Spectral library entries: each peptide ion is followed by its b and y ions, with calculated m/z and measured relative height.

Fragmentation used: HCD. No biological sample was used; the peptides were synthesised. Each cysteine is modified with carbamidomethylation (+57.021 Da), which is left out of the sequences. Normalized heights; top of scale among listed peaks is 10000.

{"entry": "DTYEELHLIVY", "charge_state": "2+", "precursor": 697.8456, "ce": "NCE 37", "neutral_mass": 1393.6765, "data": {"888.373": [10000, "b7"],"182.081": [9199, "y1"],"1001.457": [6899, "b8"],"281.150": [4299, "y2"],"638.230": [4099, "b5"],"217.082": [3101, "b2"],"751.314": [3101, "b6"],"1114.542": [1600, "b9"],"380.145": [400, "b3"],"444.690": [400, "b7^2"],"1213.610": [100, "b10"]}}

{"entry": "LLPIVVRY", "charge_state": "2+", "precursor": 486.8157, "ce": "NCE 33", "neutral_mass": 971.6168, "data": {"536.319": [10000, "y4"],"746.456": [9800, "y6"],"373.732": [8101, "y6^2"],"649.403": [4800, "y5"],"437.251": [1600, "y3"],"227.175": [900, "b2"],"182.081": [300, "y1"],"338.182": [300, "y2"]}}

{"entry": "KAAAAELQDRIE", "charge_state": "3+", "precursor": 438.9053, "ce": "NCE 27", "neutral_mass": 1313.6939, "data": {"542.293": [10000, "b6"],"660.331": [8599, "y5"],"532.273": [7300, "y4"],"413.251": [3601, "b5"],"148.060": [3000, "y1"],"655.377": [1600, "b7"],"342.214": [1500, "b4"],"417.246": [1500, "y3"],"773.415": [1500, "y6"],"527.786": [1300, "b10^2"],"330.669": [700, "y5^2"],"387.211": [600, "y6^2"],"584.328": [600, "b11^2"],"271.650": [400, "b6^2"],"261.145": [300, "y2"],"271.176": [300, "b3"],"328.192": [300, "b7^2"],"200.139": [200, "b2"]}}

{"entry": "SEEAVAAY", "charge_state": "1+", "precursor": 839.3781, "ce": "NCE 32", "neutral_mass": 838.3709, "data": {"417.162": [10000, "b4"],"346.124": [6602, "b3"],"217.082": [6201, "b2"],"516.230": [1700, "b5"],"253.118": [1200, "y2"],"182.081": [1000, "y1"],"587.267": [800, "b6"],"324.155": [300, "y3"],"658.304": [300, "b7"]}}

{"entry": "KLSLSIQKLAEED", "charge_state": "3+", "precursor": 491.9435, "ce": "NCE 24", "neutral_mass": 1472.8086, "data": {"134.045": [10000, "y1"],"606.372": [5801, "b11^2"],"670.893": [5698, "b12^2"],"529.334": [5601, "b5"],"642.419": [2800, "b6"],"541.850": [2700, "b10^2"],"770.477": [2400, "b7"],"704.346": [2100, "y6"],"832.405": [2000, "y7"],"263.087": [1300, "y2"],"506.332": [1100, "b9^2"],"242.186": [500, "b2"],"416.706": [500, "y7^2"],"329.218": [400, "b3"],"392.130": [400, "y3"],"473.248": [400, "y8^2"],"576.251": [400, "y5"],"898.572": [300, "b8"],"265.171": [200, "b5^2"],"463.167": [200, "y4"],"1011.656": [100, "b9"]}}

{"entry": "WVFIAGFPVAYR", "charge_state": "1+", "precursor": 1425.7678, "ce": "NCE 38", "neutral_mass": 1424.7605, "data": {"286.155": [10000, "b2"],"433.223": [5200, "b3"],"175.119": [3701, "y1"],"605.341": [2600, "y5"],"409.219": [1000, "y3"],"508.288": [800, "y4"],"674.366": [700, "b6"],"752.409": [700, "y6"],"809.430": [700, "y7"],"338.182": [600, "y2"],"880.468": [500, "y8"],"546.307": [400, "b4"],"821.434": [300, "b7"],"993.552": [300, "y9"]}}

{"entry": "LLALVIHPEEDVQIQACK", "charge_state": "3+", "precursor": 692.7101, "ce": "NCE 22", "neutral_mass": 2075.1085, "data": {"925.477": [10000, "y16^2"],"227.175": [2700, "b2"],"889.959": [1801, "y15^2"],"833.417": [1400, "y14^2"],"298.213": [900, "b3"],"982.019": [900, "y17^2"],"783.883": [800, "y13^2"],"727.341": [400, "y12^2"],"411.297": [300, "b4"],"619.323": [300, "y5"],"1316.615": [300, "y11"],"506.239": [200, "y4"],"510.365": [200, "b5"],"658.811": [200, "y11^2"],"729.404": [200, "b13^2"],"747.382": [200, "y6"],"378.181": [100, "y3"],"665.374": [100, "b12^2"]}}

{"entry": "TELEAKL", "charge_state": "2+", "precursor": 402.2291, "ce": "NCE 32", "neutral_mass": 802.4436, "data": {"231.098": [10000, "b2"],"260.197": [7100, "y2"],"331.234": [7002, "y3"],"573.361": [6201, "y5"],"460.277": [4299, "y4"],"132.102": [1400, "y1"],"702.403": [1300, "y6"],"344.182": [700, "b3"],"473.224": [200, "b4"]}}